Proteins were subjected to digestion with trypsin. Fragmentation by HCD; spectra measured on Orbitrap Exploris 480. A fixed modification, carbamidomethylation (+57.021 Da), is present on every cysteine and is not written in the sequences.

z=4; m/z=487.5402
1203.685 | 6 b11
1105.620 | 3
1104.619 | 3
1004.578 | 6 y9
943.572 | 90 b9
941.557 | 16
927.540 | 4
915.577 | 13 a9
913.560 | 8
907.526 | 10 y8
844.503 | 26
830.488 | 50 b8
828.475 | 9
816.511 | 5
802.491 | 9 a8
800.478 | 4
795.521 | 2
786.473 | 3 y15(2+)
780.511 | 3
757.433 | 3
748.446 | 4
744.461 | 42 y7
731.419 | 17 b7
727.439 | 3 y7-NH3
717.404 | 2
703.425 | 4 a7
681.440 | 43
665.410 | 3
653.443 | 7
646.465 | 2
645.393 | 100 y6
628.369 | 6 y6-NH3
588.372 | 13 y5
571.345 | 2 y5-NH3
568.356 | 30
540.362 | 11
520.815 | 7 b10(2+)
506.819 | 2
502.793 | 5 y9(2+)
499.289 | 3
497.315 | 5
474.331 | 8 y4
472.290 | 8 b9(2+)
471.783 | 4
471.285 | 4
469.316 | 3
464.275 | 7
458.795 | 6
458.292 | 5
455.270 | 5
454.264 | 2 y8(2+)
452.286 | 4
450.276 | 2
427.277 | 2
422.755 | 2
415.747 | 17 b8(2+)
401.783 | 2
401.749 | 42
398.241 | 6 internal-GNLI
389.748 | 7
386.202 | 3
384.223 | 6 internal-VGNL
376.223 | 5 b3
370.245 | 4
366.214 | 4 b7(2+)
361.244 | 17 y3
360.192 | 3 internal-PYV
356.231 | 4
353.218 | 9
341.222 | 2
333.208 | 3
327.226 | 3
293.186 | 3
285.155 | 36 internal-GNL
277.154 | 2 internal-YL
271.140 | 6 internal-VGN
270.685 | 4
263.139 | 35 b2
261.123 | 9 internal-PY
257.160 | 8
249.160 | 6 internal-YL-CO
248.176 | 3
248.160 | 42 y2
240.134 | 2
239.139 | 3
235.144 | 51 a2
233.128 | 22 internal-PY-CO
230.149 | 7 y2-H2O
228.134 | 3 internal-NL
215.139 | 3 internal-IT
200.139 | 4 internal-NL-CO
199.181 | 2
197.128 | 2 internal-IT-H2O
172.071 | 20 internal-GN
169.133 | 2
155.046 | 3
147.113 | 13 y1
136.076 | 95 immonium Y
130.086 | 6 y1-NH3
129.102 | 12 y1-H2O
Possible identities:
* VYLAARGVLPYVGNLITK (confidence 99%)
PTMs: none; Elemental formula: C92H151N23O23; Theoretical neutral mass: 1946.1353 Da; Bonds covered: 13 of 17; Residues whose order the peaks leave open: V1-Y2, A4-G7